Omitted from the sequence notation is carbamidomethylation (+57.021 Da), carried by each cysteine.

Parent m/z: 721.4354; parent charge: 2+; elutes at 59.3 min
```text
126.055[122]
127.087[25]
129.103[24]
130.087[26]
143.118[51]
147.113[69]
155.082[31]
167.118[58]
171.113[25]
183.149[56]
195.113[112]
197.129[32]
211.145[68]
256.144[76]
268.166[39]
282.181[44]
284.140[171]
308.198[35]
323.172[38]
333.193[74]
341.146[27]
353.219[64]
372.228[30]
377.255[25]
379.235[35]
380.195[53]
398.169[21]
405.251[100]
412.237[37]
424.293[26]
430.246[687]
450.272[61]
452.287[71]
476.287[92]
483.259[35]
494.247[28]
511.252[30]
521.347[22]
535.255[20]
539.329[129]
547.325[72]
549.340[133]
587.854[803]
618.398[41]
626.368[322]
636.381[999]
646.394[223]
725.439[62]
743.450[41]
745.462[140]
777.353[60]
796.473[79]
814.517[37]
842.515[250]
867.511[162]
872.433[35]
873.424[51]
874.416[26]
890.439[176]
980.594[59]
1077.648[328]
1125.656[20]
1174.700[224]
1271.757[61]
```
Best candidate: GLPPPLAAVPVPWK
Certainty: 99%
Intensity explained: 81%
Backbone bonds with an ion: 11 of 13
Precursor neutral mass: 1440.856 Da
Interpreted peaks:
```text
126.055[122] = unknown
127.087[25] = unknown
129.103[24] = y1-H2O
130.087[26] = y1-NH3
143.118[51] = a2
147.113[69] = y1
155.082[31] = unknown
167.118[58] = internal PP-CO
171.113[25] = b2
183.149[56] = internal LP-CO
195.113[112] = internal PP
197.129[32] = internal VP
211.145[68] = internal LP
256.144[76] = internal PW-CO
268.166[39] = b3
282.181[44] = internal PLA
284.140[171] = internal PW
308.198[35] = internal LPP
323.172[38] = unknown
333.193[74] = y2
341.146[27] = unknown
353.219[64] = internal PLAA
372.228[30] = unknown
377.255[25] = unknown
379.235[35] = internal PPLA
380.195[53] = unknown
398.169[21] = unknown
405.251[100] = internal LPPP
412.237[37] = y3-H2O
424.293[26] = unknown
430.246[687] = y3
450.272[61] = internal PPLAA
452.287[71] = internal PLAAV
476.287[92] = internal PPPLA
483.259[35] = unknown
494.247[28] = unknown
511.252[30] = unknown
521.347[22] = unknown
535.255[20] = unknown
539.329[129] = y10^2+
547.325[72] = internal PPPLAA
549.340[133] = internal PPLAAV
587.854[803] = y11^2+
618.398[41] = a7
626.368[322] = y5
636.381[999] = y12^2+
646.394[223] = b7
725.439[62] = y6
743.450[41] = unknown
745.462[140] = unknown
777.353[60] = unknown
796.473[79] = y7
814.517[37] = unknown
842.515[250] = unknown
867.511[162] = y8
872.433[35] = unknown
873.424[51] = unknown
874.416[26] = unknown
890.439[176] = unknown
980.594[59] = y9
1077.648[328] = y10
1125.656[20] = unknown
1174.700[224] = y11
1271.757[61] = y12
```

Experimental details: Sample from Homo sapiens. The experiment used HCD for fragmentation.